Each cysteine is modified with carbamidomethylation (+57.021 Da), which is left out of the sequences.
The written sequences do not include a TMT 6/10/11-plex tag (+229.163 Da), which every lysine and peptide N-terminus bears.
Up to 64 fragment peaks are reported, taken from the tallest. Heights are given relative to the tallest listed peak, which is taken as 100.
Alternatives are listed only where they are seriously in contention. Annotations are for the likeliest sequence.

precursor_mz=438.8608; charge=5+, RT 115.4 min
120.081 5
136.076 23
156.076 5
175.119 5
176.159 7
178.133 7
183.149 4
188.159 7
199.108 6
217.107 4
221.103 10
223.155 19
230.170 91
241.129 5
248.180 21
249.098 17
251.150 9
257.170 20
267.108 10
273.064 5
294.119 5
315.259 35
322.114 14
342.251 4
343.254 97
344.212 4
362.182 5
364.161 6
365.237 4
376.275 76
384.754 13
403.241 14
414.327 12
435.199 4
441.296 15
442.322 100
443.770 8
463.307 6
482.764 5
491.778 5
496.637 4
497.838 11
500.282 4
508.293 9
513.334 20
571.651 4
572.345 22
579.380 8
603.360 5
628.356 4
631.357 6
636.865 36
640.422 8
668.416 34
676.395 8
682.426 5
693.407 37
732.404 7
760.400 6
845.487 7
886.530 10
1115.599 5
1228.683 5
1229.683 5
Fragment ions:
mz,ion
376.275,y1 +K
513.334,y2 +H
257.170,y2^2
676.395,y3 +Y
886.530,y5 +PL
443.770,y5^2
572.345,y7^2 +TR
636.865,y8^2 +E
693.407,y9^2 +I
508.293,y10^3 +H
343.254,b1 +L
442.322,b2 +V
668.416,b4 +PE
403.241,b5^2 +H
628.356,y8-17^2
315.259,a1
414.327,a2
640.422,a4
223.155,internal HI-28
249.098,internal EH-18
251.150,internal HI
267.108,internal EH
364.161,internal PEH
500.282,internal IETR
136.076,immonium Y
230.170,whole tag
Candidates:
#1 LVPEHIETRPLYHK (very strong)
Formula: C96[13C]8H166N24[15N]2O25
Calculated monoisotopic mass: 2189.2727 Da
Precursor error: -2.3 ppm
Explained intensity: 74%
Bonds covered: 10 of 13
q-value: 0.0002
From protein: Fer-1-like protein 6 (FER1L6, Q2WGJ9)
Protein's organism: Homo sapiens
Residues whose order the peaks leave open: P3-E4, T8-R9, P10-L11

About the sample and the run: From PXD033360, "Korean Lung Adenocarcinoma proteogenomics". Sample species: Homo sapiens. Recorded for this sample: material: lung tissue; clinical group: never-smoker lung adenocarcinoma without EGFR or ALK alteration; extract: tryptic peptides, high-pH reversed-phase fraction, global proteome; fraction: 24. The protein sample was treated with trypsin for digestion. The spectra come from Q Exactive, and fragmentation was by HCD.